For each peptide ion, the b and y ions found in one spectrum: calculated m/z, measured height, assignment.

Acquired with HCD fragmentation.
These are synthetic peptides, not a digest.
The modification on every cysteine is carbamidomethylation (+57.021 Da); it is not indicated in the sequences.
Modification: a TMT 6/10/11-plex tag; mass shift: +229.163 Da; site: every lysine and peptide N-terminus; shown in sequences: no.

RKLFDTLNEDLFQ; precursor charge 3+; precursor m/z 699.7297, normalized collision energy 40
	147.0764; 49 (y1)
	294.1448; 20 (y2)
	372.2682; 2 (b2++)
	386.2713; 2 (b1)
	428.8103; 2 (b3++)
	502.3445; 4 (b4++)
	559.8580; 65 (b5++)
	610.3818; 11 (b6++)
	666.9238; 8 (b7++)
	723.9453; 19 (b8++)
	788.4666; 13 (b9++)
	845.9800; 100 (b10++)
	902.5221; 3 (b11++)
	1118.7086; 3 (b5)

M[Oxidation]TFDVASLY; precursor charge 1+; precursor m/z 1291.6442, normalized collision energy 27
	377.2056; 18 (b1)
	478.2533; 13 (b2)
	625.3217; 22 (b3)
	740.3486; 100 (b4)
	839.4171; 95 (b5)
	910.4542; 98 (b6)
	997.4862; 72 (b7)
	1110.5703; 76 (b8)

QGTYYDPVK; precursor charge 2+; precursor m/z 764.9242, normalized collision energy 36
	358.2288; 15 (b1)
	376.2757; 25 (y1)
	415.2502; 5 (b2)
	475.3441; 3 (y2)
	516.2979; 9 (b3)
	572.3969; 100 (y3)
	679.3613; 10 (b4)
	687.4238; 7 (y4)
	842.4246; 7 (b5)
	850.4872; 4 (y5)
	957.4515; 70 (b6)
	1013.5505; 3 (y6)
	1054.5043; 2 (b7)
	1114.5981; 1 (y7)
	1153.5728; 5 (b8)
	1171.6196; 8 (y8)

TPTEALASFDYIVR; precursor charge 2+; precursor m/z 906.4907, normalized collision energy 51
	175.1190; 100 (y1)
	274.1874; 16 (y2)
	331.2179; 60 (b1)
	387.2714; 7 (y3)
	428.2707; 1 (b2)
	529.3184; 9 (b3)
	550.3348; 45 (y4)
	658.3609; 60 (b4)
	665.3617; 3 (y5)
	729.3980; 46 (b5)
	812.4301; 2 (y6)
	842.4821; 11 (b6)
	899.4622; 2 (y7)
	913.5192; 4 (b7)
	970.4993; 2 (y8)
	1000.5513; 1 (b8)
	1083.5834; 2 (y9)
	1154.6205; 1 (y10)

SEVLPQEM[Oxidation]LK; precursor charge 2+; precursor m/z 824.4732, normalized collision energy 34
	317.2022; 14 (b1)
	376.2757; 32 (y1)
	446.2448; 65 (b2)
	447.2518; 12 (y5++)
	489.3598; 14 (y2)
	495.7782; 4 (y6++)
	545.3132; 88 (b3)
	636.3952; 4 (y3)
	658.3973; 100 (b4)
	755.4501; 2 (b5)
	765.4378; 4 (y4)
	883.5087; 6 (b6)
	893.4964; 1 (y5)
	990.5491; 20 (y6)
	1012.5513; 7 (b7)
	1103.6332; 3 (y7)
	1202.7017; 1 (y8)

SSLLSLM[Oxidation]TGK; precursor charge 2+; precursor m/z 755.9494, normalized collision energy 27
	317.2022; 33 (b1)
	433.2972; 67 (y2)
	517.3184; 100 (b3)
	534.3448; 33 (y3)
	630.4024; 100 (b4)
	681.3802; 33 (y4)
	717.4344; 67 (b5)
	830.5185; 33 (b6)
	881.4964; 67 (y6)

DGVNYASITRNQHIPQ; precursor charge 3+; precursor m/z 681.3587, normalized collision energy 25
	147.0764; 4 (y1)
	244.1292; 88 (y2)
	357.2133; 4 (y3)
	615.3300; 1 (b4)
	774.9020; 6 (b12++)
	843.4315; 43 (b13++)
	892.4748; 1 (y7)
	899.9735; 100 (b14++)

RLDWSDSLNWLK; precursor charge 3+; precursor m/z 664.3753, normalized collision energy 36
	193.6393; 2 (b1++)
	307.6948; 72 (b3++)
	376.2757; 100 (y1)
	386.2713; 4 (b1)
	400.7345; 3 (b4++)
	444.2505; 6 (b5++)
	489.3598; 92 (y2)
	499.3554; 3 (b2)
	501.7639; 87 (b6++)
	545.2800; 47 (b7++)
	601.8220; 15 (b8++)
	614.3823; 18 (b3)
	658.8434; 51 (b9++)
	675.4391; 40 (y3)
	751.8831; 7 (b10++)
	789.4821; 39 (y4)
	800.4617; 10 (b4)
	808.4252; 2 (b11++)
	887.4937; 2 (b5)
	902.5661; 3 (y5)
	989.5981; 13 (y6)
	1002.5206; 24 (b6)
	1089.5526; 18 (b7)
	1104.6251; 2 (y7)
	1191.6571; 1 (y8)
	1202.6367; 8 (b8)
	1316.6797; 21 (b9)
	1377.7365; 4 (y9)
	1502.7589; 1 (b10)

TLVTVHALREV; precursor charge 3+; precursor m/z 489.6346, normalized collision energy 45
	118.0863; 2 (y1)
	331.2179; 57 (b1)
	362.7086; 13 (y6++)
	403.2299; 6 (y3)
	440.7763; 2 (b6++)
	444.3019; 100 (b2)
	516.3140; 16 (y4)
	543.3704; 63 (b3)
	587.3511; 48 (y5)
	644.4180; 34 (b4)
	724.4100; 21 (y6)
	743.4865; 5 (b5)
	823.4785; 3 (y7)
	924.5261; 2 (y8)

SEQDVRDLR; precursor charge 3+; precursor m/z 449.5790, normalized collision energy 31
	175.1190; 7 (y1)
	288.2030; 57 (y2)
	317.2022; 2 (b1)
	329.7034; 100 (y5++)
	403.2299; 3 (y3)
	446.2448; 8 (b2)
	451.2462; 2 (y7++)
	472.7536; 4 (b6++)
	530.2670; 46 (b7++)
	574.3034; 5 (b3)
	586.8091; 2 (b8++)
	689.3303; 82 (b4)